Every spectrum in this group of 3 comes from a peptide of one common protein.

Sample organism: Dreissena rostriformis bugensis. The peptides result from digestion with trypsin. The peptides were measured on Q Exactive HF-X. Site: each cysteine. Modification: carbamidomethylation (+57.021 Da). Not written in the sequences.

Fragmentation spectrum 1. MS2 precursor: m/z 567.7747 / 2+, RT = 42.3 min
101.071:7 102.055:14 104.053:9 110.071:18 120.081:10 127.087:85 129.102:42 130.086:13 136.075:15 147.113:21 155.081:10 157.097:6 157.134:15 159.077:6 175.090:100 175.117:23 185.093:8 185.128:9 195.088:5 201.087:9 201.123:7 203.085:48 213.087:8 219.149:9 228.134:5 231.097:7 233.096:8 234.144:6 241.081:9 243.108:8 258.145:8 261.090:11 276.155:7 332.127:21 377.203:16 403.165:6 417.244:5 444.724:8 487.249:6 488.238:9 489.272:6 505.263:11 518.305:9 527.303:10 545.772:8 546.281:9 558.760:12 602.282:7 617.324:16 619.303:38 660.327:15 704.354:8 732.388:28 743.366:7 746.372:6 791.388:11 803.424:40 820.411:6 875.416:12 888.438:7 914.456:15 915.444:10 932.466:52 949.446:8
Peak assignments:
147.113,y_1
276.155,y_2
377.203,y_3
505.263,y_4
619.303,y_5
732.388,y_6
803.424,y_7
932.466,y_8
203.085,b_2
332.127,b_3
403.165,b_4
129.102,y_1-H2O
130.086,y_1-NH3
258.145,y_2-H2O
487.249,y_4-H2O
488.238,y_4-NH3
602.282,y_5-NH3
914.456,y_8-H2O
915.444,y_8-NH3
175.090,a_2
157.134,AL-CO internal
185.128,AL internal
201.087,EA internal
213.087,TE-H2O internal
228.134,LN internal
231.097,TE internal
233.096,ME-CO internal
243.108,NQ internal
261.090,ME internal
101.071,Imm-Q
102.055,Imm-E
104.053,Imm-M
Match: AMEALNQTEK
Certainty: 99%
Other contenders: none

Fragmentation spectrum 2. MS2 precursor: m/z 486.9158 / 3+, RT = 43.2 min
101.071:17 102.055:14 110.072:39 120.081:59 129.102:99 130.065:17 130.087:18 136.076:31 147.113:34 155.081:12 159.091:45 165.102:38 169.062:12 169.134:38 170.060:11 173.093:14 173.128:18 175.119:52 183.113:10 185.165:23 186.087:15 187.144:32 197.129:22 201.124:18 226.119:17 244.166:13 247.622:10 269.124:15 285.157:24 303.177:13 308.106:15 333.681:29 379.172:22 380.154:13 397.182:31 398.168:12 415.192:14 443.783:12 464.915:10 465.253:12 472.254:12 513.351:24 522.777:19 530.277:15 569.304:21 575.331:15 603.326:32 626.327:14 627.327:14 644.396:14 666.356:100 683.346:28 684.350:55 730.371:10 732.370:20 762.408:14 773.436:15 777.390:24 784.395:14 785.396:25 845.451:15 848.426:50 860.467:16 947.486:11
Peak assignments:
147.113,y_1
575.331,y_4
777.390,y_6
848.426,y_7
947.486,y_8
522.777,y_9++
186.087,b_2
415.192,b_5
129.102,y_1-H2O
130.087,y_1-NH3
169.062,b_2-NH3
397.182,b_5-H2O
398.168,b_5-NH3
101.071,a_1
159.091,Imm-W
Match: QGGATPVASDWNKK
Certainty: 99%
Other contenders: none

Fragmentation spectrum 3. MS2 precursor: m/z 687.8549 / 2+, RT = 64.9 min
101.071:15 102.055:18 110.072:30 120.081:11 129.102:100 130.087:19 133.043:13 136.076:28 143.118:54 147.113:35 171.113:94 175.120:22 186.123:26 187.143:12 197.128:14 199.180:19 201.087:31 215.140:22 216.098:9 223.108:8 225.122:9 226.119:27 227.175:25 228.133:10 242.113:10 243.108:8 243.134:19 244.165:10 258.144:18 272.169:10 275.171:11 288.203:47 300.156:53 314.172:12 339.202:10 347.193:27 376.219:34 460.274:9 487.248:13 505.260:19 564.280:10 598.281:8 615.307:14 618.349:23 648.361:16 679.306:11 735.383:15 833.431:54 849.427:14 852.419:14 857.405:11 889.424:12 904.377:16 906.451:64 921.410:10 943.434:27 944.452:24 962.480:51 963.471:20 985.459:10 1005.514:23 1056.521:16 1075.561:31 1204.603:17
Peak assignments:
147.113,y_1
275.171,y_2
376.219,y_3
505.260,y_4
618.349,y_5
833.431,y_7
962.480,y_8
1075.561,y_9
1204.603,y_10
171.113,b_2
300.156,b_3
129.102,y_1-H2O
130.087,y_1-NH3
258.144,y_2-NH3
487.248,y_4-H2O
143.118,a_2
314.172,AEL internal
101.071,Imm-Q
102.055,Imm-E
Match: VAELESQLETQK
Certainty: 90%
Other contenders: none

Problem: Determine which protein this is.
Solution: Uncharacterized protein (DPMN_088340, A0A9D4QX75, Dreissena polymorpha).

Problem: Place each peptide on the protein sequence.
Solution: QGGATPVASDWNKK (213-226), VAELESQLETQK (587-598), AMEALNQTEK (611-620).

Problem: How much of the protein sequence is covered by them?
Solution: Sequence coverage is 4% (36 of 955 residues).